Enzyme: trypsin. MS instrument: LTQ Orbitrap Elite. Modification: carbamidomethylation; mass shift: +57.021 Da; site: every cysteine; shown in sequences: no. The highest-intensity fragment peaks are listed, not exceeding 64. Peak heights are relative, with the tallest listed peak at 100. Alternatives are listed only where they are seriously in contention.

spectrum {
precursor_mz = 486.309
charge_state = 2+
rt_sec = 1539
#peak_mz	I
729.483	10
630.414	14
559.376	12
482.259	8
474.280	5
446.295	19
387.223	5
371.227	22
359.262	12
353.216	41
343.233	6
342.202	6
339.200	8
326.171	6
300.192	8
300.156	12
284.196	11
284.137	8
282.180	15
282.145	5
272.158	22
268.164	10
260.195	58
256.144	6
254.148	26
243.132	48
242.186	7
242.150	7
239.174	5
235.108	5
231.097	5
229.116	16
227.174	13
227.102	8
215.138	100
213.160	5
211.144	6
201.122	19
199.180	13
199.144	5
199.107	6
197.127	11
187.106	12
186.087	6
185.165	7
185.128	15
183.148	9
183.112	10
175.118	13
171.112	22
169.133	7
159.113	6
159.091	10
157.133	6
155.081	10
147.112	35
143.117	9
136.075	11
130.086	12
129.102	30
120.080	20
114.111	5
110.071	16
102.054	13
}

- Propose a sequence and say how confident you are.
  LEVALSVLK, probability 0.99

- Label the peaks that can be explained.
  102.054	imm. E
129.102	y1-H2O
130.086	y1-NH3
147.112	y1
215.138	a2
242.186	y2-H2O
243.132	b2
254.148	int ALS-H2O
260.195	y2
272.158	int ALS
282.145	int EVA-H2O
282.180	int LSV-H2O
284.196	int VAL
300.156	int EVA
300.192	int LSV
342.202	b3
359.262	y3
371.227	int VALS
446.295	y4
559.376	y5
630.414	y6
729.483	y7

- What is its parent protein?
  Glutathione S-transferase omega-1 (CLF_105893, H2KTR3, Clonorchis sinensis), residues 211 to 219; the same sequence is also encoded elsewhere (other genes: 1).